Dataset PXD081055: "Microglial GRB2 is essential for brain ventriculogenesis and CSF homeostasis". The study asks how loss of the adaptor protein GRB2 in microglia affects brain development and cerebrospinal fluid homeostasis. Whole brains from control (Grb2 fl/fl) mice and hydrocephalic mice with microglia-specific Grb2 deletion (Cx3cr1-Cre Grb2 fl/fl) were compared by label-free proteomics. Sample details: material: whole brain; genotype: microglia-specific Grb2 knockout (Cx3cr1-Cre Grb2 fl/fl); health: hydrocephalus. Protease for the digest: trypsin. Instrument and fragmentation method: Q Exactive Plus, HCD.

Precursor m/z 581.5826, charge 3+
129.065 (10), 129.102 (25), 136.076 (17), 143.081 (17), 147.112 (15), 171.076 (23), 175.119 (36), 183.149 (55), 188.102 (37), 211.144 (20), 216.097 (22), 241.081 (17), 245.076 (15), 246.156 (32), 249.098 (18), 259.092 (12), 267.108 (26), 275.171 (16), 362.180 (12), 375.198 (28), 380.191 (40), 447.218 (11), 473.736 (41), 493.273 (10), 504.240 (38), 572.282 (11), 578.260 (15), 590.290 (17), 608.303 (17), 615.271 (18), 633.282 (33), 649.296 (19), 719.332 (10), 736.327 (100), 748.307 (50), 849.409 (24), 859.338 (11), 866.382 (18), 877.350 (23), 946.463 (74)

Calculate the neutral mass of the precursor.
1741.726 Da; that is (m/z − 1.00728) times 3.

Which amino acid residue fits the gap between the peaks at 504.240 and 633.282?
That is a gap of 129.042, so it matches glutamate (E) (residue mass 129.043).

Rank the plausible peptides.
EHLLDEEEDEEEAR (prob. 99%)

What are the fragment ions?
175.119 = y1, 246.156 = y2, 375.198 = y3, 188.102 = y3²⁺, 504.240 = y4, 633.282 = y5, 748.307 = y6, 877.350 = y7, 267.108 = b2, 380.191 = b3, 493.273 = b4, 608.303 = b5, 866.382 = b7, 615.271 = y5-H2O, 859.338 = y7-H2O, 249.098 = b2-H2O, 362.180 = b3-H2O, 590.290 = b5-H2O, 719.332 = b6-H2O, 241.081 = internal EE-H2O, 245.076 = internal DE, 259.092 = internal EE
Likely also present: NTPISAMGDAGK/2 at m/z 581.28, with 147.112 = y1, 216.097 = b2, 275.171 = y3, 447.218 = y5, 578.260 = y6, 649.296 = y7, 736.327 = y8, 849.409 = y9, 946.463 = y10